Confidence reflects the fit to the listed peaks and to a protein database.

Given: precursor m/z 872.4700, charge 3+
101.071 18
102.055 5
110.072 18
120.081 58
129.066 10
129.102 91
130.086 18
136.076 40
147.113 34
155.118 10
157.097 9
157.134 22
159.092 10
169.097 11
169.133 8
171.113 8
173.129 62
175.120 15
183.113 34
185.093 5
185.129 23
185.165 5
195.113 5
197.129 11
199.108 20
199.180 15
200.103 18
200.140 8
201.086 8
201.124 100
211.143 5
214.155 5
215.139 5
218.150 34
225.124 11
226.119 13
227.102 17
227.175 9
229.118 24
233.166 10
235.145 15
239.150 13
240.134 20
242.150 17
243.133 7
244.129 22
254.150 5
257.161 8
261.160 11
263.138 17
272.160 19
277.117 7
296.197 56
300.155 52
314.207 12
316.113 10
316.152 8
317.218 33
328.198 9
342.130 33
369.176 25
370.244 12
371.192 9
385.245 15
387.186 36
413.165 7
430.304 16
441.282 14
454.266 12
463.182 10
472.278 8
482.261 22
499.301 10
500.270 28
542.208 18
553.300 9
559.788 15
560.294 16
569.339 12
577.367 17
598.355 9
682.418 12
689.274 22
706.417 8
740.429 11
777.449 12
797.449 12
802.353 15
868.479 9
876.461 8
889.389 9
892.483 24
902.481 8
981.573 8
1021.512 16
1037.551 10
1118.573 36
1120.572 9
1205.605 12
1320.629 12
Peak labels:
147.113,y1 +K
218.150,y2 +A
317.218,y3 +V
430.304,y4 +I
577.367,y5 +F
706.417,y6 +E
777.449,y7 +A
892.483,y8 +D
1021.512,y9 +E
1118.573,y10 +P
559.788,y10²⁺
1205.605,y11 +S
1320.629,y12 +D
201.124,b2 +IS
314.207,b3 +L
385.245,b4 +A
500.270,b5 +D
797.449,b15²⁺
129.102,y1-H2O
130.086,y1-NH3
200.140,y2-H2O
183.113,b2-H2O
296.197,b3-H2O
482.261,b5-H2O
173.129,a2
472.278,a5
254.150,internal SLA-H2O
272.160,internal SLA
300.155,internal LAD
316.113,internal EDA
316.152,internal LDS
328.198,internal AQK
342.130,internal PED
370.244,internal QKL
371.192,internal ADIA
387.186,internal SLAD
413.165,internal PEDA
441.282,internal IAQK
463.182,internal DAEF
542.208,internal PEDAE
689.274,internal PEDAEF
101.071,imm(Q)
102.055,imm(E)
120.081,imm(F)
560.294,y10²⁺+i
Matches:
1) ISLADIAQKLQLDSPEDAEFIVAK via the M+1 peak (0.75)
2) ISLADIAQKLQ[+0.9840]LDSPEDAEFIVAK (0.10)
3) anything else (0.15)
Observed mass: 2614.388 Da (M+1 peak)

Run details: The sample is from Homo sapiens. Digested with trypsin. Fragmentation by HCD.